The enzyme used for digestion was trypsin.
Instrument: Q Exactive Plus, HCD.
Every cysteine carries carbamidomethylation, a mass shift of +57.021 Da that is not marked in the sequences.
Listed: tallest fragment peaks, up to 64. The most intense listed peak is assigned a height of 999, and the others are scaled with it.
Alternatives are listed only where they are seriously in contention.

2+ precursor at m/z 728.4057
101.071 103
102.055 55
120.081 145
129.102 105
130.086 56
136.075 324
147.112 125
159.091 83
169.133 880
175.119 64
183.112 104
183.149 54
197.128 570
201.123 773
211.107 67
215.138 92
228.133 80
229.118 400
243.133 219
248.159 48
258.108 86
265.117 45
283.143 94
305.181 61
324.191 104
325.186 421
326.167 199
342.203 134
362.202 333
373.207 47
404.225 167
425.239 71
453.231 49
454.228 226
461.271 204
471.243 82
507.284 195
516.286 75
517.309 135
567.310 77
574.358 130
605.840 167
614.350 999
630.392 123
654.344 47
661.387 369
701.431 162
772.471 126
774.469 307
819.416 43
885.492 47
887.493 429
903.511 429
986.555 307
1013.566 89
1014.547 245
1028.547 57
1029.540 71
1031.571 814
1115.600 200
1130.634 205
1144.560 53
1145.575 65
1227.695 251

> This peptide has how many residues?
It contains 14 residues.

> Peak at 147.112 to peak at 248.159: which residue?
The observed gap, 101.047, agrees with the residue mass of threonine (T), 101.048.

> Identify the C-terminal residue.
K, lysine.

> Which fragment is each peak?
{"614.350": "y12++", "169.133": "int PV-CO", "1031.571": "y10+", "201.123": "a2+", "197.128": "int PV", "903.511": "y9+", "325.186": "int PVQ", "229.118": "b2+", "661.387": "y7+", "362.202": "y4+", "774.469": "y8+", "1227.695": "y12+", "1014.547": "y10-NH3+", "454.228": "int PVQE", "243.133": "int EL", "1130.634": "y11+", "461.271": "y5+", "326.167": "b3+", "507.284": "y10-H2O++", "605.840": "y12-NH3++", "574.358": "y6+", "147.112": "y1+", "129.102": "y1-H2O+", "101.071": "Imm-Q", "215.138": "int EL-CO", "1013.566": "y10-H2O+", "258.108": "int QE", "228.133": "int VQ", "567.310": "int PVQEL", "516.286": "y10++", "425.239": "b4+", "211.107": "b2-H2O+", "305.181": "y3+", "130.086": "y1-NH3+", "102.055": "Imm-E", "248.159": "y2+", "885.492": "y9-H2O+", "654.344": "int PVQELS"}

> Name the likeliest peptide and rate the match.
DLPVQELSIVGGTK, 99%

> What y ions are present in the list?
y1, y2, y3, y4, y5, y6, y7, y8, y9, y10, y11 and y12.

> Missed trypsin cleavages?
Zero.